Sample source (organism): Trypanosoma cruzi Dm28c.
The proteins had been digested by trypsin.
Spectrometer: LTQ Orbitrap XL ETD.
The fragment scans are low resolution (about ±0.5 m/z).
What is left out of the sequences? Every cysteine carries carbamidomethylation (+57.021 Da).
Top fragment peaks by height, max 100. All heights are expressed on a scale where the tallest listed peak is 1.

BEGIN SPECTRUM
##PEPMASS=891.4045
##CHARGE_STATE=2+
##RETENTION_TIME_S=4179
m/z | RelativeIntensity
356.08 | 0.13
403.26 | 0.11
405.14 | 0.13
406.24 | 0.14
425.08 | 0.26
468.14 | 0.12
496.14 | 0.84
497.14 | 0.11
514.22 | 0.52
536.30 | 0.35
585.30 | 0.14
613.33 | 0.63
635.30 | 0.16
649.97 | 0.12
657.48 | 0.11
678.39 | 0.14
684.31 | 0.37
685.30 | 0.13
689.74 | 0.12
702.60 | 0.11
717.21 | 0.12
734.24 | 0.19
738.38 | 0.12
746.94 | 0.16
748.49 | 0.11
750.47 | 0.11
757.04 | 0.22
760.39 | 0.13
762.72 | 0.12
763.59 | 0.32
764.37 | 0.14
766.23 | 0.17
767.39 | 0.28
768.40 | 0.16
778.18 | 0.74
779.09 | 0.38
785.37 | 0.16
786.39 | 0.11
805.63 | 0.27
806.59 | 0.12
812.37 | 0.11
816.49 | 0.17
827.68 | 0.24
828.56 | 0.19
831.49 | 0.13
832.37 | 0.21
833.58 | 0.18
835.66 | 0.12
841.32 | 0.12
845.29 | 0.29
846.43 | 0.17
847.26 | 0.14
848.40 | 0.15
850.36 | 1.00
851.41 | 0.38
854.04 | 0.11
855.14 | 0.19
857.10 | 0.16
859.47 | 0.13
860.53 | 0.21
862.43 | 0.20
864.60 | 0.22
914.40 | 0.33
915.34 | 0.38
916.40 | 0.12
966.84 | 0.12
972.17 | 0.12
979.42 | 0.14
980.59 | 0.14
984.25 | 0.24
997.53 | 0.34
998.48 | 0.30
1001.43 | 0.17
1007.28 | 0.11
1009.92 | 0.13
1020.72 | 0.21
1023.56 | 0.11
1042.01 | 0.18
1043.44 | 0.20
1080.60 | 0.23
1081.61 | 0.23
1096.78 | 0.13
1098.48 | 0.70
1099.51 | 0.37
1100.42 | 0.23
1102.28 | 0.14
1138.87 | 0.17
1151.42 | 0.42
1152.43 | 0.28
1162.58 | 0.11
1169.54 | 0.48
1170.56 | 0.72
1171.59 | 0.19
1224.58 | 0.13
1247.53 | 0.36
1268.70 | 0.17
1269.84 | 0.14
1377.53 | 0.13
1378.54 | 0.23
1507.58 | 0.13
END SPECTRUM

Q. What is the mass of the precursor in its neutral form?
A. (m/z − 1.00728) × 2 = 1780.794 Da.

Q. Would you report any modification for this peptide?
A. Yes. Mods: cyclisation to pyroglutamate on the N-terminus.

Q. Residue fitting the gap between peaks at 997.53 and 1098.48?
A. Subtraction gives 100.95, which matches the residue mass of threonine (T) (101.05).

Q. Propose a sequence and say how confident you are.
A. [Gln->pyro-Glu]-QDESAVATFSQVMETR (very strong, 99%)

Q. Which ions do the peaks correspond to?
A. y7 (850.36), b5-H2O (496.14), y9 (1098.48), b6 (613.33), b5 (514.22), y10 (1169.54), y7+i (851.41), y9+i (1099.51), b7 (684.31), y4 (536.30), y8 (997.53), b9-H2O (914.40), y6 (763.59), b8-H2O (767.39), b4-H2O (425.08), y11 (1268.70), b10-H2O (1001.43), y5 (635.30), b8 (785.37), b8-H2O+i (768.40), a6 or y10^2 (585.30), y11+i (1269.84), y3 (405.14), b3 (356.08), b7+i (685.30)

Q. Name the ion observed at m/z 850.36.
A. The ion at m/z 850.36 is y7, corresponding to the last 7 residues (SQVMETR), charge 1+.